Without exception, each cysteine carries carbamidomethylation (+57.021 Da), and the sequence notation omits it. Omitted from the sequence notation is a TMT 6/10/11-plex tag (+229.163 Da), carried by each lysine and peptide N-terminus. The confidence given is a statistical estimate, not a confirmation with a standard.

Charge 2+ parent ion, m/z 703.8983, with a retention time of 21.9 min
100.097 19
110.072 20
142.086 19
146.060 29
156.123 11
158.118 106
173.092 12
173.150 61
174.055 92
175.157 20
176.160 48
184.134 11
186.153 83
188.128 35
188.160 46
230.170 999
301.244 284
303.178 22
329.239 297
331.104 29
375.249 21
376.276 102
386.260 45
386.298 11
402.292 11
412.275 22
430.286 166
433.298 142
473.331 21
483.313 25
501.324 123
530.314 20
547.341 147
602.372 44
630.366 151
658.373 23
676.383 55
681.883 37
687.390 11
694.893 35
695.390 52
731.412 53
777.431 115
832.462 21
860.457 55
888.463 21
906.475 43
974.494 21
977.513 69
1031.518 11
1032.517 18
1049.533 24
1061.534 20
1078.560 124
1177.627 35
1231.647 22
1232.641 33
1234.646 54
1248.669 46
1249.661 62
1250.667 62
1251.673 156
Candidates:
1) VTAETENGK (confident, 99%)
Precursor mass error: +0.1 ppm; Bond coverage: 8 of 8; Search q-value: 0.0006
Identified fragments:
internal TA	173.092
cleaved tag	230.170
a1	301.244
b1	329.239
y1	376.276
a2	402.292
b2-H2O	412.275
b2	430.286
y2	433.298
a3	473.331
b3-H2O	483.313
b3	501.324
y3-NH3	530.314
y3	547.341
a4	602.372
b4	630.366
y4-H2O	658.373
y4	676.383
prec-H2O++	694.893
prec-NH3++	695.390
b5	731.412
y5	777.431
a6	832.462
b6	860.457
y6-H2O	888.463
y6	906.475
b7	974.494
y7	977.513
b8	1031.518
y8-NH3	1061.534
y8	1078.560

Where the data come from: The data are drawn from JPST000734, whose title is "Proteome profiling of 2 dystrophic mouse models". Organism: Mus musculus. Conditions of this sample: strain: C57BL/6 background; material: tibialis anterior muscle; health: mixed: healthy and Duchenne muscular dystrophy models; time: 80 weeks of age; multiplexed genotypes: wild type, mdx, mdx52 (3 mice each); fraction: IEF fraction 53. The digesting enzyme was trypsin. Instrument and fragmentation method: Q Exactive, HCD.